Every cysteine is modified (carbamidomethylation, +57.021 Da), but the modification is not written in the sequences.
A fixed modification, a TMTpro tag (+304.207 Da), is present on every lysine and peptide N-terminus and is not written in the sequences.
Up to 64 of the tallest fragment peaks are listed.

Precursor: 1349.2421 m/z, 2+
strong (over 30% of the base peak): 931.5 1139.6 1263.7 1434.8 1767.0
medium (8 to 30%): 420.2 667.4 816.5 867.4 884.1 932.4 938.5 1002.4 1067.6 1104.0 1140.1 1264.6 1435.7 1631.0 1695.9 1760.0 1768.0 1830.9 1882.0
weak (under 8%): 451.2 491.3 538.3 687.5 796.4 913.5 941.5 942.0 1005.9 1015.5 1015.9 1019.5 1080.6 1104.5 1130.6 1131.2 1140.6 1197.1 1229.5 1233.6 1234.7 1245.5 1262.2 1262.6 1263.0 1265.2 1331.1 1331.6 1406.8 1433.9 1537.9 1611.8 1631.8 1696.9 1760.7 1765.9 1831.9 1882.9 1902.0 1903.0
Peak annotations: 1263.7 y(9), 1434.8 b(8), 1767.0 y(11), 1139.6 y(16)^2, 931.5 b(6), 1264.6 y(9) M+1, 1768.0 y(11) M+1, 1104.0 y(15)^2, 1882.0 y(12), 1435.7 b(8) M+1, 938.5 y(6), 1067.6 y(7), 1760.0 b(11), 1631.0 b(10), 884.1 y(11)^2, 1695.9 y(10), 932.4 b(6) M+1, 816.5 b(5), 867.4 y(5), 667.4 y(3), 1830.9 b(12), 420.2 b(1), 1002.4 b(7), 796.4 y(4), 538.3 y(2), 491.3 b(2), 1130.6 y(16)-H2O^2, 1902.0 b(13), 1882.9 y(12) M+1, 451.2 y(1), 1080.6 b(15)^2, 1696.9 y(10) M+1, 941.5 y(12)^2, 1406.8 a(8), 913.5 b(6)-H2O, 1831.9 b(12) M+1, 687.5 b(4), 1631.8 b(10) M+1, 1903.0 b(13) M+1
Proposed sequence: DAPVEDAKPVEAAEESK
P(correct): 99%
Calculated monoisotopic mass: 2696.4690 Da
Explained intensity: 87%
Backbone bonds with an ion: 14 of 16
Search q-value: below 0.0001
Organism: Streptomyces formicae

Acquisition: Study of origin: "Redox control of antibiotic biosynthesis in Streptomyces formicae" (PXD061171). The biological material was derived from Streptomyces formicae. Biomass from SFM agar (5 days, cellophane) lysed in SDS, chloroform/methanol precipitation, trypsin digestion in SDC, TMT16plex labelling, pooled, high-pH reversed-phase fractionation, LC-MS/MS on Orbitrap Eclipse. Digestion was done with trypsin. Recorded with CID fragmentation (instrument: Orbitrap Eclipse). Fragment m/z values are accurate only to about 0.5.